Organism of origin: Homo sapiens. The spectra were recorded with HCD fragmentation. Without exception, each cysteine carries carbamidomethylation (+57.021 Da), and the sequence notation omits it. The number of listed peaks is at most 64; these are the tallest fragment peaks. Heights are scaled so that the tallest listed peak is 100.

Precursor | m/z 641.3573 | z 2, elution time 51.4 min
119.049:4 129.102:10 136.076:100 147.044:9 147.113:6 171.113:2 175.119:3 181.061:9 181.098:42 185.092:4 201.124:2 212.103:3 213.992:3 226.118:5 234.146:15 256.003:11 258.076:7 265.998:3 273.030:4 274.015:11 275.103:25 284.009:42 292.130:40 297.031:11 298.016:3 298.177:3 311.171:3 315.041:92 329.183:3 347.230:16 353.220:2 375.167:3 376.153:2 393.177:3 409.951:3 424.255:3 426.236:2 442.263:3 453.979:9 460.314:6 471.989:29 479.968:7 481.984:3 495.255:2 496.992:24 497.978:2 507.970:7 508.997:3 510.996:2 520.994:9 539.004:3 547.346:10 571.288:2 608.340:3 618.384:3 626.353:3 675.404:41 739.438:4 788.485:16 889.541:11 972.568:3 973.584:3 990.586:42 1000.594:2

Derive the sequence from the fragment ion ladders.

Converting the precursor at m/z 641.3573 (2+) to neutral mass gives 1280.700 Da.

y ladder from the C-terminus, baseline water + proton = 19.018:
y1 147.113: +128.095 = K
y2 234.146: +87.033 = S
y3 347.230: +113.084 = L/I
y4 460.314: +113.084 = L/I
y5 547.346: +87.032 = S
y6 618.384: +71.038 = A
y7 675.404: +57.020 = G
y8 788.485: +113.081 = L/I
y9 889.541: +101.056 = T
y10 990.586: +101.045 = T
Remainder from the last y ion to MH+: 291.12 = a gap that could be Q + Y

b series, reading in from the N-terminus, initial value a proton (1.007):
b2 292.130: +291.123 = a gap that could be Q + Y
b3 393.177: +101.047 = T

These singly charged ions give only part of the sequence: {291.123}TTLGASLLSK. Mass does not tell L from I, so L stands for either.

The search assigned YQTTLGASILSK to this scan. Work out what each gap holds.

291.123 Da is YQ, whose residues add up to 291.122.
Its calculated mass is 1280.698 Da, and the precursor gives 1280.700.

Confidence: 99%
Ions assigned: 136.076 is imm. Y, 990.586 is y10, 675.404 is y7, 292.130 is b2, 275.103 is b2-NH3, 788.485 is y8, 347.230 is y3, 234.146 is y2, 889.541 is y9, 547.346 is y5, 129.102 is y1-H2O, 147.113 is y1, 460.314 is y4, 618.384 is y6, 329.183 is internal LGAS, 375.167 is b3-H2O, 393.177 is b3, 972.568 is y10-H2O, 201.124 is internal SI, 171.113 is internal LG, 376.153 is b3-NH3